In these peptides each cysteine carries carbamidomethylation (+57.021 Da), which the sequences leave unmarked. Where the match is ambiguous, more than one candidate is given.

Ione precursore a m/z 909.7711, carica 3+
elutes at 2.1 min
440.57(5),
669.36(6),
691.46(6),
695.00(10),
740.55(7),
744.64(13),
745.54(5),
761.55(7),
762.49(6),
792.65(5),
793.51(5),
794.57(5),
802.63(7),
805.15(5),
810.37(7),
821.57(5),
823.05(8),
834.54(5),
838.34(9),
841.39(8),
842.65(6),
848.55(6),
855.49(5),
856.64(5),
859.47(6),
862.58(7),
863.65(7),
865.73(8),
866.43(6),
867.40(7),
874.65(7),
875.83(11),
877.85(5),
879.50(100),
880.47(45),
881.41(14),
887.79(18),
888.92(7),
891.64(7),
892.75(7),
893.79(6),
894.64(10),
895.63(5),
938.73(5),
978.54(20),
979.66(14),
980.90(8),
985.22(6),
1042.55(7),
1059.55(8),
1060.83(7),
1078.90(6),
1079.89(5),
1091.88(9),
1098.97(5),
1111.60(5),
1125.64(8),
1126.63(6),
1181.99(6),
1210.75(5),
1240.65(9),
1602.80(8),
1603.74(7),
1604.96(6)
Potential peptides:
1) TSFADFATAFTEVVDFVPYEETLK - probable, 90%
Calculated mass: 2726.3003 Da | Measured neutral mass: 2726.291 Da
Labelled peaks: 879.50 = y7, 880.47 = y7 isotope, 978.54 = y8, 979.66 = y8 isotope, 744.64 = b14^2, 875.83 = b16^2, 695.00 = b13^2, 1240.65 = y10, 1125.64 = y9, 1059.55 = b10, 1602.80 = b15, 841.39 = b8, 1603.74 = b15 isotope, 1126.63 = y9 isotope, 669.36 = b6, 866.43 = b16-H2O^2

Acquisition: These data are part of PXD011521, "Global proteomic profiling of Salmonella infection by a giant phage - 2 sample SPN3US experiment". The peptides come from proteins digested with trypsin. Mass spectrometer: LTQ Orbitrap Velos. Fragment tolerance: 0.5 m/z.